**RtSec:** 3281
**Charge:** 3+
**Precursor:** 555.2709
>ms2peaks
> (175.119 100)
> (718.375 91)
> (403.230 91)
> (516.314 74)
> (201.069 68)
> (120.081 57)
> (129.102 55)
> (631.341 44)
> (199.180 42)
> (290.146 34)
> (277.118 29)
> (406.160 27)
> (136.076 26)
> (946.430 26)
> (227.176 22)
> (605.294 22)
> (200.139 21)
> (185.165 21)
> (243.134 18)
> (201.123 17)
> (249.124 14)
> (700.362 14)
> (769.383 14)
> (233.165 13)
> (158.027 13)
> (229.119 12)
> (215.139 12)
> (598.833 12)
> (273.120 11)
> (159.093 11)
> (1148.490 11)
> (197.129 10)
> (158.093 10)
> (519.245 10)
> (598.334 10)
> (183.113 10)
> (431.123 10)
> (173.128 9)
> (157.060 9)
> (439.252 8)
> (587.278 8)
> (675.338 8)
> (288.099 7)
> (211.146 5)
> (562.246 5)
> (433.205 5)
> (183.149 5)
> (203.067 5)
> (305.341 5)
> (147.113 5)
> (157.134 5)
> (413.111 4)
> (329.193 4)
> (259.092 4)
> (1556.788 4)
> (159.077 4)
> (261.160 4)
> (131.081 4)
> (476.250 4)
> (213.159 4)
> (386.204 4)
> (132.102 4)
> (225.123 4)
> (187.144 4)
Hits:
1. AKFEELC[Nethylmaleimide]SDLLDR 50%
2. AKFEELC[Nethylmaleimide]SDLIDR 50%
The sequence fits with Ile and with Leu.
Fragment annotation, taking the likeliest candidate:
m/z 175.119: y1
m/z 290.146: y2
m/z 403.230: y3
m/z 516.314: y4
m/z 631.341: y5
m/z 200.139: b2
m/z 476.250: b4
m/z 605.294: b5
m/z 718.375: b6
m/z 946.430: b7
m/z 1148.490: b9
m/z 158.093: y1-NH3
m/z 273.120: y2-NH3
m/z 386.204: y3-NH3
m/z 183.113: b2-NH3
m/z 587.278: b5-H2O
m/z 700.362: b6-H2O
m/z 199.180: LL-CO internal
m/z 201.123: DL-CO internal
m/z 203.067: SD internal
m/z 215.139: EL-CO internal
m/z 225.123: EL-H2O internal
m/z 227.176: LL internal
m/z 229.119: DL internal
m/z 243.134: EL internal
m/z 249.124: FE-CO internal
m/z 259.092: EE internal
m/z 277.118: FE internal
m/z 406.160: FEE internal
m/z 413.111: C[Nethylmaleimide]SD-H2O internal
m/z 431.123: C[Nethylmaleimide]SD internal
m/z 519.245: FEEL internal
m/z 120.081: imm(F)

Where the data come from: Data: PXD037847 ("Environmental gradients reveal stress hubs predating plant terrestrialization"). The study exposed the streptophyte alga Mesotaenium endlicherianum to a grid of temperature and light conditions and profiled gene expression by RNA-seq to find conserved stress-response hubs. Proteomics was used on lipid droplets isolated from cultured cells to characterise lipid droplet proteins. Experimental condition: organism: Mesotaenium endlicherianum; medium: Woods Hole medium; time: 23 days growth; setting: 22 °C, 70-80 µmol photons m-2 s-1. The protein sample was treated with trypsin for digestion. Mass spectrometer Q Exactive HF, fragmentation HCD.